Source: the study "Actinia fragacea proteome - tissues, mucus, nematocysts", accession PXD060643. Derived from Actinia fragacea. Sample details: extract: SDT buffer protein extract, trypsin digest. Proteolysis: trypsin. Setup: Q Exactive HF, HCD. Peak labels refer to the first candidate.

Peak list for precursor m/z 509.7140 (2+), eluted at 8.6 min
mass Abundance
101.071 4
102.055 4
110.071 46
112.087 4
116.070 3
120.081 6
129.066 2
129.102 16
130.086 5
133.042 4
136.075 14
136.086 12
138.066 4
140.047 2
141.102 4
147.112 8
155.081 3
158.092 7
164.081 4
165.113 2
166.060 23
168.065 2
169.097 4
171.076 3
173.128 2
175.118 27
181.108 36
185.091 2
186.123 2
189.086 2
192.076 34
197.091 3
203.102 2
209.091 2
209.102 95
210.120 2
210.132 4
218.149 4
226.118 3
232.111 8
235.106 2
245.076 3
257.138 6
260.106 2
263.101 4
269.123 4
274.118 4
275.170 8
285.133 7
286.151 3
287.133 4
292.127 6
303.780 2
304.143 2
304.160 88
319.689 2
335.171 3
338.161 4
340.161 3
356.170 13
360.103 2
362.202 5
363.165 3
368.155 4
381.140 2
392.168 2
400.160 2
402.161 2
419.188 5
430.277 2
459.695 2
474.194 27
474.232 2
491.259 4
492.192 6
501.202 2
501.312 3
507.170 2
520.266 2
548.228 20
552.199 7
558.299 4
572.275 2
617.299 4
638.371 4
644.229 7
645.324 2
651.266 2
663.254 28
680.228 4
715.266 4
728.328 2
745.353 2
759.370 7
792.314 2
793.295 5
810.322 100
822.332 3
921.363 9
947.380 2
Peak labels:
ion	m/z
y1	175.12
y2	304.16
y3	419.19
y4	548.23
y5	663.25
y6	810.32
y7	947.38
y7++	474.19
b2	209.10
b3	356.17
b6	715.27
y1-NH3	158.09
y2-H2O	286.15
y2-NH3	287.13
y3-NH3	402.16
y6-H2O	792.31
y6-NH3	793.30
b3-H2O	338.16
a2	181.11
p-NH3++	501.20
internal FD-CO	235.11
internal DE	245.08
internal HF-CO	257.14
internal FD	263.10
internal HF	285.13
internal DED	360.10
internal HFD	400.16
internal FDED	507.17
immonium E	102.06
immonium H	110.07
immonium R-NH3	112.09
immonium F	120.08
Peptide call: AHFDEDER 99%
Chemical formula: C42H59N13O17
Monoisotopic mass: 1017.4152 Da
Matched intensity: 64%
Cleavages seen: 7 of 7
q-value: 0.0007
Observed mass: 1017.413 Da
Residues whose order the peaks leave open: none